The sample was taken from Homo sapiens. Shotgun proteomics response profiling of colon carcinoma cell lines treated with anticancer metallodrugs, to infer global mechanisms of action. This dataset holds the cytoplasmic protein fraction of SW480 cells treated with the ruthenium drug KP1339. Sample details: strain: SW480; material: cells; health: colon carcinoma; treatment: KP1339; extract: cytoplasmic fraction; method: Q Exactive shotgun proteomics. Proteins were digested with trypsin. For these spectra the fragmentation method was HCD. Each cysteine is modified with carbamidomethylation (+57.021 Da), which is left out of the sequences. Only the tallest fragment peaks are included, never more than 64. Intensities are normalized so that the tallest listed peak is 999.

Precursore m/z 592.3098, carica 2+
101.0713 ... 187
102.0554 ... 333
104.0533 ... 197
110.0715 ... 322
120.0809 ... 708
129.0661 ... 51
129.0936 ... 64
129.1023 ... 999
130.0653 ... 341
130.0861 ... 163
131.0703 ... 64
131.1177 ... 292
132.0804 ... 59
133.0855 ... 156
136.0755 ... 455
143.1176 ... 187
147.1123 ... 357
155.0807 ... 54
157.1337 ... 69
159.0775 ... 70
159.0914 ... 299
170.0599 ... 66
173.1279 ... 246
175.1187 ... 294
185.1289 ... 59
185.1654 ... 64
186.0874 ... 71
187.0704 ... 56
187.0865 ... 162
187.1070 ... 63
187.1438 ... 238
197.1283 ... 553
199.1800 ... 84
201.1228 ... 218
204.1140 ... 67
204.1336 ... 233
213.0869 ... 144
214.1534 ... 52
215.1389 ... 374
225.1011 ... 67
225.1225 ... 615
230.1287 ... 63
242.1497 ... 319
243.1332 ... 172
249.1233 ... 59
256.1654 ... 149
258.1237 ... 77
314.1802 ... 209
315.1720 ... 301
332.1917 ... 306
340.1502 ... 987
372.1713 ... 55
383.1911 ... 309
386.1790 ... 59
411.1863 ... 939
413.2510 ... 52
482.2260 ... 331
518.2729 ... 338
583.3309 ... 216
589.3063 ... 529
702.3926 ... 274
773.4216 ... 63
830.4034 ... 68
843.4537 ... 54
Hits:
1) [Gln->pyro-Glu]-QLDAAIAWQGK: 0.99
PTMs: cyclisation to pyroglutamate on the N-terminus
Share of listed intensity explained: 56%
Bonds covered: 9 of 10
Source protein: Protein misato homolog 1 (MSTO1, Q9BUK6)
Neutral mass: 1182.605 Da
Peaks accounted for: 129.1023 y1-H2O, 340.1502 b3, 411.1863 b4, 225.1225 b2, 197.1283 a2, 589.3063 y5, 147.1123 y1, 518.2729 y4, 482.2260 b5, 383.1911 a4, 332.1917 y3, 159.0914 imm. W, 702.3926 y6, 204.1336 y2, 314.1802 y3-H2O, 101.0713 imm. Q, 130.0861 y1-NH3, 256.1654 AAI internal, 258.1237 AW internal, 186.0874 QG internal, 159.0775 DA-CO internal, 157.1337 AI-CO internal, 187.1070 y2-NH3, 773.4216 y7, 230.1287 AW-CO internal, 386.1790 AWQ internal, 185.1289 AI internal, 187.0704 DA internal